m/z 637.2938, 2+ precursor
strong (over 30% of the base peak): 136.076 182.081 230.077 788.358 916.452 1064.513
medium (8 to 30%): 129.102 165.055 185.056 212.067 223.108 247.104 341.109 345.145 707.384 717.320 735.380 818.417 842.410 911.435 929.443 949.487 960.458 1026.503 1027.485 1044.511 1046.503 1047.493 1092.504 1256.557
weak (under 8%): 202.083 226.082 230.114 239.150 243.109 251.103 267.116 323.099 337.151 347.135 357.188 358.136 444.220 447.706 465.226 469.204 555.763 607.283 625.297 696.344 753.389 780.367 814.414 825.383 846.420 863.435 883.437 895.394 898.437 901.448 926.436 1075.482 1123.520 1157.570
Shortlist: {"DNQKARESYY": "firm, 99%"}
Mass error: -0.3 ppm
Bond coverage: 8 of 9
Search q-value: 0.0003
Protein match: CCHC-type domain-containing protein (egc-2, Q18244)
Peak labels:
- y6, 788.358
- y7, 916.452
- imm(Y), 136.076
- a9, 1064.513
- y1, 182.081
- b2, 230.077
- y8, 1044.511
- y5, 717.320
- y8-NH3, 1027.485
- y2, 345.145
- y8-H2O, 1026.503
- b9, 1092.504
- b8-H2O, 911.435
- b8, 929.443
- int SY-CO, 223.108
- b7, 842.410
- b2-H2O, 212.067
- b3-NH3, 341.109
- b3, 358.136
- a8, 901.448
- b7-NH3, 825.383
- b6^2+, 357.188
- a7, 814.414
- b9-NH3, 1075.482
- a2, 202.083
- int SY, 251.103
- int ARES, 444.220
- b8^2+, 465.226
- y7-H2O, 898.437
- b6-NH3, 696.344
- int NQ, 243.109
- b4-NH3, 469.204

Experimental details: The sample was prepared from Caenorhabditis elegans. Proteins were digested with chymotrypsin.